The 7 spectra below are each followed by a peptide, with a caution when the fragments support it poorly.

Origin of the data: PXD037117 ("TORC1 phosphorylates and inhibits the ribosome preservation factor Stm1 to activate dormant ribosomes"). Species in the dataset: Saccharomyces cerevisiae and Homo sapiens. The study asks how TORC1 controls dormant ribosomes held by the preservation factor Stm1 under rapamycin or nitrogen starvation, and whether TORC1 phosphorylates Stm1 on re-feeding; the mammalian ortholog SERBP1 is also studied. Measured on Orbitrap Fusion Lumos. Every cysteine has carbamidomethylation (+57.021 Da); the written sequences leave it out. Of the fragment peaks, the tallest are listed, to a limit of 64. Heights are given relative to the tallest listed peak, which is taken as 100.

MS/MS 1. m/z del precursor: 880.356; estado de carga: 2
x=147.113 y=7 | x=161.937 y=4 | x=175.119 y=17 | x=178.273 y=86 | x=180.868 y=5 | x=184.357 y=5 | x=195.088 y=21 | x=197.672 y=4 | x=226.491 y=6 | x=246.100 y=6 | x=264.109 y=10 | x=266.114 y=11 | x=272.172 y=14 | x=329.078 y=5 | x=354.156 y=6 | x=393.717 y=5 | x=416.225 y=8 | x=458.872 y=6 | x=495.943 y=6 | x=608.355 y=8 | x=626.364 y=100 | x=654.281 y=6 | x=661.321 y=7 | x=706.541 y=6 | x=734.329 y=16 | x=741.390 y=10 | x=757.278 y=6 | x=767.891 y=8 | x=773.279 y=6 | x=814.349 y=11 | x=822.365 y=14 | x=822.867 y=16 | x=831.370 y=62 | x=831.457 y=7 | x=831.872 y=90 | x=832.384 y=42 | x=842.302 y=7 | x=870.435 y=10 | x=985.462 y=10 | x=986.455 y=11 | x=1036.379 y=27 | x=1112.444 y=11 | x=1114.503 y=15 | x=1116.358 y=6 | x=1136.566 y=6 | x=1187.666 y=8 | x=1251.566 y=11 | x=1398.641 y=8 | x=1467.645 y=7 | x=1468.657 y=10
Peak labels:
175.119: y1
272.172: y2
416.225: y4
626.364: y6
741.390: y7
870.435: y8
985.462: y9
1114.503: y10
1251.566: y11
1398.641: y12
195.088: b2
608.355: y6-18
1467.645: y13-98
734.329: y13-98(2+)
264.109: b3-98
1036.379: b9-98
831.370: prec-98(2+)
831.872: prec-98(2+) 13C
832.384: prec-98(2+) 13C2
986.455: y9 13C
1468.657: y13-98 13C
Assignment: HGS(ph)FHEDEDPIGSPR
Estimated confidence: 99%
Alternative assignments: nothing close
Calculated mass: 1758.6999 Da | Observed mass: 1758.697 Da | Residues whose order the peaks leave open: H1-G2, P10-I11, G12-S13

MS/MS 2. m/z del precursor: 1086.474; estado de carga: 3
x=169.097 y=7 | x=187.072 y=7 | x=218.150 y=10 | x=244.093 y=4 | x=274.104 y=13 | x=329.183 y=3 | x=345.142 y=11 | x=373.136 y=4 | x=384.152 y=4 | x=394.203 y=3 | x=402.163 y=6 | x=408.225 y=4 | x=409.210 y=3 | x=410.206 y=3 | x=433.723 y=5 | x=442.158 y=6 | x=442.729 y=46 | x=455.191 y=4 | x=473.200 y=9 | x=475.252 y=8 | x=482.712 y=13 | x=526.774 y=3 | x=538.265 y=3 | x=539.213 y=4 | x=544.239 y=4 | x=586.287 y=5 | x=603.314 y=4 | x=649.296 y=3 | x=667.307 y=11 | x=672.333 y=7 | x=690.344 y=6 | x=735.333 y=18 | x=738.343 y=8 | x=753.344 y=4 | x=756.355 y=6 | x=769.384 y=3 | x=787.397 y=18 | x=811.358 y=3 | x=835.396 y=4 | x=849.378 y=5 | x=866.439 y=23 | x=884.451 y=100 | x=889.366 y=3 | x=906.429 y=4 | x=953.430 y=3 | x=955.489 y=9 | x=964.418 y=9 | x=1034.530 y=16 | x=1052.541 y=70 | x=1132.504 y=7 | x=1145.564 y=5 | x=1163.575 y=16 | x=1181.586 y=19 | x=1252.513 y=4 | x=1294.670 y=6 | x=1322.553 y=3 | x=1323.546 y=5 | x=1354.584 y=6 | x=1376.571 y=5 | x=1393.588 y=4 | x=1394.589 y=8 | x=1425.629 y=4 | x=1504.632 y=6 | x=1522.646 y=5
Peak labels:
218.150: y2
475.252: y5
603.314: y6
690.344: y7
787.397: y8
394.203: y8(2+)
884.451: y9
442.729: y9(2+)
955.489: y10
1052.541: y11
526.774: y11(2+)
1181.586: y12
1294.670: y13
769.384: y16(2+)
187.072: b2
244.093: b3
373.136: b4
329.183: y3-18
586.287: y6-17
672.333: y7-18
866.439: y9-18
433.723: y9-18(2+)
1034.530: y11-18
1163.575: y12-18
442.158: b5-98
539.213: b6-98
735.333: b8-98
849.378: b9-98
1322.553: b14-98
1393.588: b15-98
345.142: a4
169.097: int PA
274.104: int GTD
408.225: int PPVN
410.206: int PPSQ
538.265: int PPSQGA
1323.546: b14-98 13C
Assignment: GEGES(ph)PPVNGTDEAAGATGDAIEPAPPSQGAEAK
Estimated confidence: 75%
Alternative assignments: GEGESPPVNGTDEAAGAT(ph)GDAIEPAPPSQGAEAK, probability 15%; GEGESPPVNGT(ph)DEAAGATGDAIEPAPPSQGAEAK, probability 5%
Observed mass: 3256.400 Da

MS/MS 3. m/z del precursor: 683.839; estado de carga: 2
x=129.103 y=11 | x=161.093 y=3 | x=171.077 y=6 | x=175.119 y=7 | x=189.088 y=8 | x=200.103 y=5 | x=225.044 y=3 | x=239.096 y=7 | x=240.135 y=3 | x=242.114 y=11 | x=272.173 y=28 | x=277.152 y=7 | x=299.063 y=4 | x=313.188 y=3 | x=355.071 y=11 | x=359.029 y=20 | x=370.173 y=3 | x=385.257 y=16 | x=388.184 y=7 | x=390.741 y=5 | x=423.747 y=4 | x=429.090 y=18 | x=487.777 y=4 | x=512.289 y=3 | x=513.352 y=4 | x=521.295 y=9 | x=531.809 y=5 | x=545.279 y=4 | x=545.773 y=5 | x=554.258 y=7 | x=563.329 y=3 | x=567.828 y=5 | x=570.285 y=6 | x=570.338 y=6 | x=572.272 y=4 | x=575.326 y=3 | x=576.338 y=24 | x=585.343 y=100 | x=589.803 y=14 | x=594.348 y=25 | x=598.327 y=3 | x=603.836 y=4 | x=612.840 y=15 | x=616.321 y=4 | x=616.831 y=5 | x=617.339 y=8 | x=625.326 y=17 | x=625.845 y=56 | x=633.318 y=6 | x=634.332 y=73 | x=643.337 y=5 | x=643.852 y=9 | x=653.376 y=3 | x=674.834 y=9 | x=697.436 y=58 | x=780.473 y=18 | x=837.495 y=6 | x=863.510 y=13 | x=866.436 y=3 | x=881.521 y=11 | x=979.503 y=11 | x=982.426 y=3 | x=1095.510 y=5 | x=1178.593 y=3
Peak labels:
175.119: y1
272.173: y2
385.257: y3
513.352: y4
697.436: y6
979.503: y8
1178.593: y10
589.803: y10(2+)
633.318: y11(2+)
189.088: b2
388.184: b4
982.426: b9
1095.510: b10
780.473: y7-98
390.741: y7-98(2+)
881.521: y8-98
545.279: y9-18(2+)
545.773: y9-17(2+)
171.077: b2-18
242.114: b3-18
370.173: b4-18
572.272: b6-98
161.093: a2
674.834: prec-18(2+)
313.188: int PSK
Assignment: TSAQTT(ph)PSKIPR
Estimated confidence: 98%
Alternative assignments: nothing close
Calculated mass: 1365.6653 Da | Observed mass: 1365.663 Da | Residues whose order the peaks leave open: A3-Q4, T5-T6, P7-S8

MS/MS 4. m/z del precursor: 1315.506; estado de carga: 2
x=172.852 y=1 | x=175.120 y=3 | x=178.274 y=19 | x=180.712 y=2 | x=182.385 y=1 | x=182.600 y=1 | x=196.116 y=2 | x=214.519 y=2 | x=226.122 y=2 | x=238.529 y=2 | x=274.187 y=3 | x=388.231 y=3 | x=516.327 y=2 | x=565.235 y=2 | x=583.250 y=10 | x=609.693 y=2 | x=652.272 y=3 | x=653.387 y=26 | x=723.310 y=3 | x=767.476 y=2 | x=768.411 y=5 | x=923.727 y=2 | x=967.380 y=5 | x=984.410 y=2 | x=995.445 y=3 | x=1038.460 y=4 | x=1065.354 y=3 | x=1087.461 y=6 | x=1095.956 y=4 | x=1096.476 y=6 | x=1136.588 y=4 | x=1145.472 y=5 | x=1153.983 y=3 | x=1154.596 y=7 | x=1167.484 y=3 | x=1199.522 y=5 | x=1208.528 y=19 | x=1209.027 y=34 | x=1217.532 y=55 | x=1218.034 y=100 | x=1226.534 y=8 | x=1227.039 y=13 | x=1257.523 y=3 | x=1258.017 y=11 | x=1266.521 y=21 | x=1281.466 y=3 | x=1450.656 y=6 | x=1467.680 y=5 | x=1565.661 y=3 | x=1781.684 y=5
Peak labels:
175.120: y1
274.187: y2
388.231: y3
516.327: y4
653.387: y5
768.411: y6
1154.596: y9
1565.661: y12
583.250: b5
1065.354: b9
1136.588: y9-18
1467.680: y12-98
226.122: b2-18
565.235: b5-18
652.272: b6-98
723.310: b7-98
967.380: b9-98
1266.521: prec-98(2+)
Assignment: KDDSHS(ph)AEDS(ph)EDEKEDHKNVR
Estimated confidence: 85%
Alternative assignments: KDDS(ph)HSAEDS(ph)EDEKEDHKNVR, probability 10%
Calculated mass: 2628.9967 Da | Observed mass: 2628.997 Da | Residues whose order the peaks leave open: K1-H5, S6-D9, S10-D12, E13-E15

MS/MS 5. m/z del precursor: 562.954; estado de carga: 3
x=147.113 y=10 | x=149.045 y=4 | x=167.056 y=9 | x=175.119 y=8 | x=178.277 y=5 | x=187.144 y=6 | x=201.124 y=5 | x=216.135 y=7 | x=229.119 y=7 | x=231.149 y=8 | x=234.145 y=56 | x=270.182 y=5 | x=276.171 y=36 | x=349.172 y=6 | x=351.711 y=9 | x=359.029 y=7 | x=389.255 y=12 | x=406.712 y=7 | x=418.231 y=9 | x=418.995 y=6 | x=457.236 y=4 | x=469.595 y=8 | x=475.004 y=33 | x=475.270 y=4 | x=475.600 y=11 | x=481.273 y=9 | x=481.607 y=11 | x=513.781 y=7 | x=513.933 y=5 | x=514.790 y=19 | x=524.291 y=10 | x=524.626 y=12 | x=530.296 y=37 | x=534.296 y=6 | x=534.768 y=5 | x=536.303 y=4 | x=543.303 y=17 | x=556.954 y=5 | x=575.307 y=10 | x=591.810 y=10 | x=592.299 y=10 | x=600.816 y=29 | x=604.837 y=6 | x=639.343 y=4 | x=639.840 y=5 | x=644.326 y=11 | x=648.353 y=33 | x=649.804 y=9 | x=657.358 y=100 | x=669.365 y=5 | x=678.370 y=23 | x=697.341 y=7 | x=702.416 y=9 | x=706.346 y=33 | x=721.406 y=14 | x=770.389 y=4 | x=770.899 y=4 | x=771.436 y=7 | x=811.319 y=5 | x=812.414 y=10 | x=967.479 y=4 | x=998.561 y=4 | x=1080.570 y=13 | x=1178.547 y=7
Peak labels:
147.113: y1
234.145: y2
349.172: y3
702.416: y6
351.711: y6(2+)
649.804: y11(2+)
706.346: y12(2+)
770.389: y13(2+)
513.933: y13(3+)
276.171: b2
389.255: b3
216.135: y2-18
771.436: y7-98
998.561: y9-98
543.303: y10-98(2+)
600.816: y11-98(2+)
657.358: y12-98(2+)
697.341: y12-18(2+)
721.406: y13-98(2+)
678.370: b12-98(2+)
530.296: prec-98(3+)
556.954: prec-18(3+)
201.124: int ID-28
229.119: int ID
770.899: y13(2+) 13C
Assignment: FKIDSNIS(ph)PKKDSK
Estimated confidence: 95%
Alternative assignments: nothing close
Calculated mass: 1685.8390 Da | Observed mass: 1685.840 Da | Residues whose order the peaks leave open: D4-S8, P9-K11

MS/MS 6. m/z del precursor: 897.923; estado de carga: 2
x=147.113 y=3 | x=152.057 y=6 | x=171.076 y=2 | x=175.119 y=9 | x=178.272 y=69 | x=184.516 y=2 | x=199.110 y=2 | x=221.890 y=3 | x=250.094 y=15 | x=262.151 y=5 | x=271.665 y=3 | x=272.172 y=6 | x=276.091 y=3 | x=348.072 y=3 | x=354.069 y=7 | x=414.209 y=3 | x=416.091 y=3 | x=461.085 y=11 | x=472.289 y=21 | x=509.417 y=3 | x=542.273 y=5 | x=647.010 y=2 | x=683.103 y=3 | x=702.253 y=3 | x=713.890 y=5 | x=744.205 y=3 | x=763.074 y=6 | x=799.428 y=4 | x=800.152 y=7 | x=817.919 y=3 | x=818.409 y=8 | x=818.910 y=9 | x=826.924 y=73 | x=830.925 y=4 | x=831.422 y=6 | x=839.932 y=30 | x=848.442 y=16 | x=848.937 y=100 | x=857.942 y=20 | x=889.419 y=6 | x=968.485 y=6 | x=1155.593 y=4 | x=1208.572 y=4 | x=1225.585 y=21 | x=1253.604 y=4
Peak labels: no assignments
Assignment: no reliable match
Observed mass: 1793.831 Da

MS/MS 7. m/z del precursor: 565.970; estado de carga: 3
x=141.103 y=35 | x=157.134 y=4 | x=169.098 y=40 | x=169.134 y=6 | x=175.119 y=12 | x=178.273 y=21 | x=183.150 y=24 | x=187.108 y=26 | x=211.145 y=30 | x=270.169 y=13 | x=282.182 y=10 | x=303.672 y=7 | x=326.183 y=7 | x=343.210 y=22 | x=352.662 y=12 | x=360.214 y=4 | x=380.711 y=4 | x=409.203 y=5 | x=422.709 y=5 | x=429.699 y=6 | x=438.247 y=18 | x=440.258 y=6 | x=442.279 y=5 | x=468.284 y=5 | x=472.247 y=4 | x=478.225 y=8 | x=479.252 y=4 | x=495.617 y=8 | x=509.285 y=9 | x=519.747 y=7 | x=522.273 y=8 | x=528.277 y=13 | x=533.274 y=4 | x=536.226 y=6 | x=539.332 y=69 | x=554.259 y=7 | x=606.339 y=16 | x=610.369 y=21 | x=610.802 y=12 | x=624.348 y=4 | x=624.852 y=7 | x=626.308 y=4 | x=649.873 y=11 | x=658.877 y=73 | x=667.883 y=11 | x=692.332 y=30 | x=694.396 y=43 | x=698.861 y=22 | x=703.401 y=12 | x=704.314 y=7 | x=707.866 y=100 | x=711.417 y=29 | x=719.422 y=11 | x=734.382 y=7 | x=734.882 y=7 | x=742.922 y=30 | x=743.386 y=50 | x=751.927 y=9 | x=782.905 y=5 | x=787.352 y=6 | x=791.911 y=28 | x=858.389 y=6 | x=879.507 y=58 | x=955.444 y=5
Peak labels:
175.119: y1
343.210: y3
442.279: y4
539.332: y5
270.169: y5(2+)
610.369: y6
711.417: y7
879.507: y9
440.258: y9(2+)
707.866: y13(2+)
472.247: y13(3+)
743.386: y14(2+)
791.911: y15(2+)
528.277: y15(3+)
211.145: b2
282.182: b3
409.203: b7(2+)
326.183: y3-17
694.396: y7-17
658.877: y13-98(2+)
698.861: y13-18(2+)
734.382: y14-18(2+)
742.922: y15-98(2+)
782.905: y15-18(2+)
719.422: b7-98
360.214: b7-98(2+)
183.150: a2
141.103: int PA-28
169.098: int PA
536.226: int PTRT(ph)
704.314: int PAPTRT(ph)
734.882: y14-18(2+) 13C
Assignment: LPAPTRT(ph)PATAPVPAR
Estimated confidence: 65%
Alternative assignments: LPAPT(ph)RTPATAPVPAR, probability 35%
Observed mass: 1694.888 Da